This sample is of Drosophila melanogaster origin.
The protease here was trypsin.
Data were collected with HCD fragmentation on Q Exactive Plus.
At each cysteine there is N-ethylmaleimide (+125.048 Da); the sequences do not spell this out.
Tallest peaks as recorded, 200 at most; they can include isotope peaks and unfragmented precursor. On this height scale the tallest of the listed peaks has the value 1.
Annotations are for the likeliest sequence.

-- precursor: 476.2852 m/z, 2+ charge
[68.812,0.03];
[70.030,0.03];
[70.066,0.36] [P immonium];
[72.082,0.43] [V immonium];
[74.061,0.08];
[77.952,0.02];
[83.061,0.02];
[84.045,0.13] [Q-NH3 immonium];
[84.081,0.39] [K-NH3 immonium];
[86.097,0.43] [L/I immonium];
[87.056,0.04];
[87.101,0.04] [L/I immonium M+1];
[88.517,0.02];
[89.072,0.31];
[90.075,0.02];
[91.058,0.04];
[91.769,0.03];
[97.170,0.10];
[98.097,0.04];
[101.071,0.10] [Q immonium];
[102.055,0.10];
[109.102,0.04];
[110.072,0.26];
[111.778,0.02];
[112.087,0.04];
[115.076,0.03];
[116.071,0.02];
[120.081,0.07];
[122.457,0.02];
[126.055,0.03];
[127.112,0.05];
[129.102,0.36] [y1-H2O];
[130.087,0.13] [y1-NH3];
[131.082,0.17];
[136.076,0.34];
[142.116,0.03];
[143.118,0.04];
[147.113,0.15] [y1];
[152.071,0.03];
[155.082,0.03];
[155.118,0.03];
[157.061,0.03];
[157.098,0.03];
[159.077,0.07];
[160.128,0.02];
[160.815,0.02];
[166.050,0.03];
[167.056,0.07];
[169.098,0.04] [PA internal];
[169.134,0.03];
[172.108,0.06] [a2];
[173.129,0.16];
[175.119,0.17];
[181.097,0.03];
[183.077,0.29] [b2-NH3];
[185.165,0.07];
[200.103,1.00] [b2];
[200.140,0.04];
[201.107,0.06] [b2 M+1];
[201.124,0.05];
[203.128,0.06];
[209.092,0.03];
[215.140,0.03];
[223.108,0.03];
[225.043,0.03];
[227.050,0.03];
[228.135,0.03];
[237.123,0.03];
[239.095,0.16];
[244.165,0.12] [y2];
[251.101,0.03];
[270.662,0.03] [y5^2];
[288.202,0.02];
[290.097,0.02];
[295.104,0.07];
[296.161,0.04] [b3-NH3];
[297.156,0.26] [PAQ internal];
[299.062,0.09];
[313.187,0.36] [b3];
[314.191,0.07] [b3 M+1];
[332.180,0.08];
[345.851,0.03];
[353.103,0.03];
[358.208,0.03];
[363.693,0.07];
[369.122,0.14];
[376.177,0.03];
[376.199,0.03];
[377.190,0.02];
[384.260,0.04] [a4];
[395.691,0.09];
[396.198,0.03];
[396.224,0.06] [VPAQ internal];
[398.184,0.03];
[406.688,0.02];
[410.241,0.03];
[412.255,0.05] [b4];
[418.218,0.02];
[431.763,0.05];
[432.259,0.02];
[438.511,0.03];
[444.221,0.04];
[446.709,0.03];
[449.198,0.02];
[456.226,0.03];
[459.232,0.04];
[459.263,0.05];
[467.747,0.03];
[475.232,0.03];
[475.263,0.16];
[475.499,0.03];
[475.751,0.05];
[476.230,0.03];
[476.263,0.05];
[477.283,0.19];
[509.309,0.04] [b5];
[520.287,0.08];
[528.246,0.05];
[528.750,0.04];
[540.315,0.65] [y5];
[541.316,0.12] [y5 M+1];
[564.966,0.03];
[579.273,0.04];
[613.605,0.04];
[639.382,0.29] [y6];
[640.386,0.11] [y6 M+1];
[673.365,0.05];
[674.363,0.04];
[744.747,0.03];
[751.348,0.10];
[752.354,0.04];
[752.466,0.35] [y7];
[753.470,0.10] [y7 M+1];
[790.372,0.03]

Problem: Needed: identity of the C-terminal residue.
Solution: Residue: lysine (K).

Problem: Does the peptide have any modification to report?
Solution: Nope.

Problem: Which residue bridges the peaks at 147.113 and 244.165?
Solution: Delta = 97.052; match: proline (P) (residue mass 97.053).

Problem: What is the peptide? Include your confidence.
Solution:
- AQIVPAQPK (prob. 0.99)

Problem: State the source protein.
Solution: Uncharacterized protein, isoform A (Dmel\CG3164, Q8IPV3), residues 26 to 34 (shared; other genes: 2).

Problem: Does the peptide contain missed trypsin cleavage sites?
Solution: None were missed.